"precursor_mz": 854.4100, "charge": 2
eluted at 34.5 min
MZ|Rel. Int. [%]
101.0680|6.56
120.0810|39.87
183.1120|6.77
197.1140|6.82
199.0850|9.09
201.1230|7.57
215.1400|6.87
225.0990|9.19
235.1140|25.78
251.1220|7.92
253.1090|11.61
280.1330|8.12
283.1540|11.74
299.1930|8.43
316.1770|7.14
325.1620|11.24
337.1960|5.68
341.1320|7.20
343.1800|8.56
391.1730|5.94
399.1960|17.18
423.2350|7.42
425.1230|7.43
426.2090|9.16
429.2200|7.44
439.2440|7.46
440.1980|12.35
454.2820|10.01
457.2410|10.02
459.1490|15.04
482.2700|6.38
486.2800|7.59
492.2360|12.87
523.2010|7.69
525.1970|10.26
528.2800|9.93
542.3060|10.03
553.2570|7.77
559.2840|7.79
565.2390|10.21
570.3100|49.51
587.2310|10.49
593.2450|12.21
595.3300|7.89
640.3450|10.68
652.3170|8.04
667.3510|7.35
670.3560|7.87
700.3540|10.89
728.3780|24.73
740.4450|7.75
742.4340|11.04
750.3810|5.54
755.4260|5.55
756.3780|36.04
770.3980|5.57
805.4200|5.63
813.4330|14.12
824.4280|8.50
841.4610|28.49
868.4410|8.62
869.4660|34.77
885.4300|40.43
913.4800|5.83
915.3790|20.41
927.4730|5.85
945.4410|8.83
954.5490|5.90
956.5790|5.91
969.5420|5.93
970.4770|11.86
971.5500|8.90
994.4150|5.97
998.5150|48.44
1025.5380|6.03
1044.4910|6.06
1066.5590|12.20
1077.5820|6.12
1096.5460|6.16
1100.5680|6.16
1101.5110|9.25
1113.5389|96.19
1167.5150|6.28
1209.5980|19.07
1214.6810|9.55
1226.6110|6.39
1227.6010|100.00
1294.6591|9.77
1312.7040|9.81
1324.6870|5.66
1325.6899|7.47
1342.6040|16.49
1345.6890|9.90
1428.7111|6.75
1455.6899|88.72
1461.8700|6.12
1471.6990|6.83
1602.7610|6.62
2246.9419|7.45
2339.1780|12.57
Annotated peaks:
- 120.0810: Imm-F
- 201.1230: a2
- 235.1140: y2-H2O
- 429.2200: WIE internal
- 542.3060: a5
- 570.3100: b5
- 728.3780: a6
- 756.3780: b6
- 841.4610: a7
- 869.4660: b7
- 998.5150: b8
- 1113.5389: b9
- 1209.5980: b10-H2O
- 1227.6010: b10
- 1455.6899: b12
- 1602.7610: b13
Top hit: LDGQRWIEDNLDFS, almost certain
Theoretical neutral mass: 1706.7900 Da
Error: +9.0 ppm
Bond coverage: 8 of 13
Species: Homo sapiens
Precursor neutral mass: 1706.805 Da

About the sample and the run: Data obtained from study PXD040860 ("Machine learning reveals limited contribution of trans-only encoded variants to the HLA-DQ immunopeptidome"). Sample origin: Homo sapiens. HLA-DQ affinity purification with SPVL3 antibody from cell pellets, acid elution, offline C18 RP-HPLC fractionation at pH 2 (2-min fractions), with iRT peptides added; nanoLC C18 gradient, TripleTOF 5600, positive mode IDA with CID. Recorded for this sample: run type: fraction series; strain: IHW09063; material: HLA-homozygous B lymphoblastoid cells; medium: RPMI with 15% fetal bovine serum and sodium pyruvate; extract: HLA-DQ-bound peptides (SPVL3 antibody affinity eluate); fraction: RP-HPLC fraction 24. There was no protease digestion in this experiment. Run on TripleTOF 5600.